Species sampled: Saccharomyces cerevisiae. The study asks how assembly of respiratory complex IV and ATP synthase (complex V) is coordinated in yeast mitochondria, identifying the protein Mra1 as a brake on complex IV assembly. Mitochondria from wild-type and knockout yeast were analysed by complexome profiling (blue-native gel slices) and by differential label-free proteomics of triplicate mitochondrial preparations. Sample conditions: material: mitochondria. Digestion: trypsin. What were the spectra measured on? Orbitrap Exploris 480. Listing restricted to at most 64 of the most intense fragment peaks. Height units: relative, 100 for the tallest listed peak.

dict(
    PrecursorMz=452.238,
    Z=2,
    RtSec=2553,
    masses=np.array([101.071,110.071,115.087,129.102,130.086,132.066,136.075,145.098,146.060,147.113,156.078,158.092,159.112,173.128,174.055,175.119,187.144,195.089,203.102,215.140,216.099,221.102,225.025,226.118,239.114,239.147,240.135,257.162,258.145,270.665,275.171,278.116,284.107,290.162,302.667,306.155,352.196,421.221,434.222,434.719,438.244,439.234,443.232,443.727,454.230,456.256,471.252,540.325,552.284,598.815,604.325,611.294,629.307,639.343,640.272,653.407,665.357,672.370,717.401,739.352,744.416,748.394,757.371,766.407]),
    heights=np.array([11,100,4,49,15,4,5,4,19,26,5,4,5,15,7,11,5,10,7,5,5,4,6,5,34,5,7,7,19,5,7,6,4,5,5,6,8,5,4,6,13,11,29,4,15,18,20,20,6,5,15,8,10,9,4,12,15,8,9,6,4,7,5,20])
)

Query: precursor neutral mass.
902.461 Da, found by subtracting 1.00728 from the m/z and multiplying the difference by 2.

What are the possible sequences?
HTLSW[+3.9949]QK [90%]

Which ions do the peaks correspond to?
y1 = 147.113, y2 = 275.171, y4 = 552.284, y5 = 665.357, y6 = 766.407, b2 = 239.114, b3 = 352.196, b4 = 439.234, b5 = 629.307, b6 = 757.371, y1-H2O = 129.102, y1-NH3 = 130.086, y2-H2O = 257.162, y2-NH3 = 258.145, y6-H2O = 748.394, b2-H2O = 221.102, b4-H2O = 421.221, b5-H2O = 611.294, b5-H2O++ = 306.155, b6-H2O = 739.352, p-H2O++ = 443.232, p-NH3++ = 443.727, internal TL-CO = 187.144, internal TL = 215.140, internal SW[+3.9949] = 278.116, immonium Q = 101.071, immonium H = 110.071

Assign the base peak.
m/z 110.071 is identified as immonium H, representing the immonium ion of histidine.

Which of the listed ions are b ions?
b2, b3, b4, b5 and b6.